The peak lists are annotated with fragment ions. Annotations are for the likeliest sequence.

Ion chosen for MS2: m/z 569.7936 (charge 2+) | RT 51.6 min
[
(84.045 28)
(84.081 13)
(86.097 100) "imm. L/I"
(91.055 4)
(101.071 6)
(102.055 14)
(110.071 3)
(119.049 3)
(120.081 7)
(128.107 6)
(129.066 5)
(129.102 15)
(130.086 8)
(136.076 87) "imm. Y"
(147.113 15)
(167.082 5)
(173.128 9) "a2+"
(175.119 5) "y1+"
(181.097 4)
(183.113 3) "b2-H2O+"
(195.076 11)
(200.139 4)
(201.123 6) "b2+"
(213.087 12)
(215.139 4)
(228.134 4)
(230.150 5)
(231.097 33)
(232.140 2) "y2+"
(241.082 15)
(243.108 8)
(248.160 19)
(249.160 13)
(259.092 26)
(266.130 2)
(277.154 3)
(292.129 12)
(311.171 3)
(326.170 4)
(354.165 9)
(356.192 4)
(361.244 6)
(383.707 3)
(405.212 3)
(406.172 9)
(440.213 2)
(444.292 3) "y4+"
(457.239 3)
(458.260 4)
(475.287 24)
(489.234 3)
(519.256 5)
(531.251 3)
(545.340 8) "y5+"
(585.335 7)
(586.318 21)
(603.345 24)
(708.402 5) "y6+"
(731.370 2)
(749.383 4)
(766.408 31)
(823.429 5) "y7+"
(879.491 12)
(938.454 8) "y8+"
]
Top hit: VTDDYTVIGR
Conf.: 0.90
Modified residues: none; Molecular formula: C49H79N13O18; Monoisotopic mass: 1137.5666 Da; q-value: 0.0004; Neutral mass: 1137.573 Da
Apparently also in the isolation window: EELYQNLTK/2 at m/z 569.29, with y1+ 147.11, y2+ 248.16, b2+ 259.09, y3+ 361.24, y4+ 475.29, y5+ 603.35, y6+ 766.41, y7+ 879.49

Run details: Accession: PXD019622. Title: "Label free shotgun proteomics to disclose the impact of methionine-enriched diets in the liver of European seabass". Species sampled: Dicentrarchus labrax. Conditions of this sample: material: liver; time: 85 days of feeding. Peptides were produced with trypsin as the protease. MS/MS acquired on Q Exactive.